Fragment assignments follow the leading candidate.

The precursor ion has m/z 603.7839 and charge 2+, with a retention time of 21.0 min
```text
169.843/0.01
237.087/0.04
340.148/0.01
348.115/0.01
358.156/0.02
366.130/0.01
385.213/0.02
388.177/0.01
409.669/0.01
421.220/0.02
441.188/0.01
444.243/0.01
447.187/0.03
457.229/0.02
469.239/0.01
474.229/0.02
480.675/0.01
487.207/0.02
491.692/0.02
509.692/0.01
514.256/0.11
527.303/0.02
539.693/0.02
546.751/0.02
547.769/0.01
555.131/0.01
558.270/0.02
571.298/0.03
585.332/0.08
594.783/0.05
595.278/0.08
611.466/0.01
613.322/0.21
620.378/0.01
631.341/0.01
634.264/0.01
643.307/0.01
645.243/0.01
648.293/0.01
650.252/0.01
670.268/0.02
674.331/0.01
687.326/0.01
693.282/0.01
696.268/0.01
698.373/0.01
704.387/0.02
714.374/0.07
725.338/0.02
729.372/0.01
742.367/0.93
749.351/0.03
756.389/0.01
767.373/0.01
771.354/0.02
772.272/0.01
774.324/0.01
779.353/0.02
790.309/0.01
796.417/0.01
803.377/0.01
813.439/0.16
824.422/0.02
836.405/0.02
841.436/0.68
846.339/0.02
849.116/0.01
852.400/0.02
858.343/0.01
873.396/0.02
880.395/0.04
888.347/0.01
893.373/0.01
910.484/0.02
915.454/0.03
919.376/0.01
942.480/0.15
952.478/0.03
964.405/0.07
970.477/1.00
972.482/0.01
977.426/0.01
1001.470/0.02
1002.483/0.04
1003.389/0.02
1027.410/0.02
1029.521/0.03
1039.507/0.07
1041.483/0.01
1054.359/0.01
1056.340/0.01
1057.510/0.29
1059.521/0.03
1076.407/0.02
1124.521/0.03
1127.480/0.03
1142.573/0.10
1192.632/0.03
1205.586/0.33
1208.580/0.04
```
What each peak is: y2 (237.09), internal EVE-H2O (340.15), y3-H2O (348.12), internal EVE (358.16), y3 (366.13), b3 (385.21), b7^2 (421.22), y4-H2O (447.19), internal EVEV (457.23), b4 (514.26), a5 (585.33), precursor-H2O^2 (594.78), precursor-NH3^2 (595.28), b5 (613.32), a6 (714.37), b6-NH3 (725.34), b6 (742.37), a7 (813.44), b7 (841.44), a8 (942.48), b8-H2O (952.48), b8 (970.48), a9 (1029.52), b9-H2O (1039.51), b9 (1057.51)
Assignment: REVEVEVESM (prob. 99%)
Mass error: -5.4 ppm; Matched intensity: 70%; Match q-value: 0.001; Protein: Staphylococcal nuclease domain-containing protein 1 (SND1, Q7KZF4); Location: 592-601

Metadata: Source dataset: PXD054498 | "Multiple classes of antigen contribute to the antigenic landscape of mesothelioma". In terms of species, the sample is from Homo sapiens. Sample details: material: pleural effusion cells; clinical group: epithelioid malignant pleural mesothelioma; extract: HLA class I peptides (W6/32 immunoprecipitation). The experiment did not involve protease digestion of the sample. For these measurements the instrument was Bruker Daltonics timsTOF series.